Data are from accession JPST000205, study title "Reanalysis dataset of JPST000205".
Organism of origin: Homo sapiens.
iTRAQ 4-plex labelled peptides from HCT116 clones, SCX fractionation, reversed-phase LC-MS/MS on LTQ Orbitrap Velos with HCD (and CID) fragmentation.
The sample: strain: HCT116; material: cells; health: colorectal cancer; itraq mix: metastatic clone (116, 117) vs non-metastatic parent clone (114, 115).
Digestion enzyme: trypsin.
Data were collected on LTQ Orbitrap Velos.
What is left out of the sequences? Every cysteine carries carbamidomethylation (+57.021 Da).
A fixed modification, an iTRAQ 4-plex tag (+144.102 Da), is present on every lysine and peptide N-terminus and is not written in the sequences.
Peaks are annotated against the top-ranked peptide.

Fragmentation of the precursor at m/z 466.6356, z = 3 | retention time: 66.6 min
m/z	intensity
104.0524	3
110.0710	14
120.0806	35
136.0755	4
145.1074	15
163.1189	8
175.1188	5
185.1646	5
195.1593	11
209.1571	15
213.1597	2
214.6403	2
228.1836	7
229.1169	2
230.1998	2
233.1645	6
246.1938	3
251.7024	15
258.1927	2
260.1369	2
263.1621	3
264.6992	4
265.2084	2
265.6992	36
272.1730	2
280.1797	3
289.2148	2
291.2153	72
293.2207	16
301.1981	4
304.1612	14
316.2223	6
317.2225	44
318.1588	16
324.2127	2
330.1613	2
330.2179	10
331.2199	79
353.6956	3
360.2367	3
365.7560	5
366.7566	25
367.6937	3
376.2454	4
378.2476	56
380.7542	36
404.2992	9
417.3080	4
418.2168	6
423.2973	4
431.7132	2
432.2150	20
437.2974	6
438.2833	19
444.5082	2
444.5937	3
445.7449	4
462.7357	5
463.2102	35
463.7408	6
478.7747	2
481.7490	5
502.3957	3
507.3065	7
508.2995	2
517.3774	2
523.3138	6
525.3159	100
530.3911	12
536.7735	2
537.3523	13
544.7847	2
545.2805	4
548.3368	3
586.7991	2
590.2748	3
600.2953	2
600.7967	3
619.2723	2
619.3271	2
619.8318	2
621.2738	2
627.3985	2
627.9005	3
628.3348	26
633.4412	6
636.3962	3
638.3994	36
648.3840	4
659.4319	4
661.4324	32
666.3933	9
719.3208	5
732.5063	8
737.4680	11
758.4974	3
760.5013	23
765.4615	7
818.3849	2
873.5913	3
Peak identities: y1 +K 291.2153 | y2 +S 378.2476 | y3 +F 525.3159 | y3(2+) 263.1621 | y4 +I 638.3994 | y5 +V 737.4680 | b1 +K 417.3080 | b1(2+) 209.1571 | b2 +L 530.3911 | b2(2+) 265.6992 | b3 +M 661.4324 | b3(2+) 331.2199 | b4 +V 760.5013 | b4(2+) 380.7542 | b5 +I 873.5913 | b5(2+) 437.2974 | y2-H2O 360.2367 | y3-H2O 507.3065 | a2 502.3957 | a3 633.4412 | a4 732.5063 | internal VI-CO 185.1646 | internal VI 213.1597 | immonium M 104.0524 | immonium F 120.0806 | intact tag 145.1074
Peptide call: KLMVIFSK
Probability: 99%
Runners-up: none
Mods: only the fixed ones
Elemental formula: C58[13C]9H116N13[15N]3O13S
Error: +0.6 ppm
From protein: 45 kDa calcium-binding protein (SDF4, Q9BRK5)
Measured neutral mass: 1396.885 Da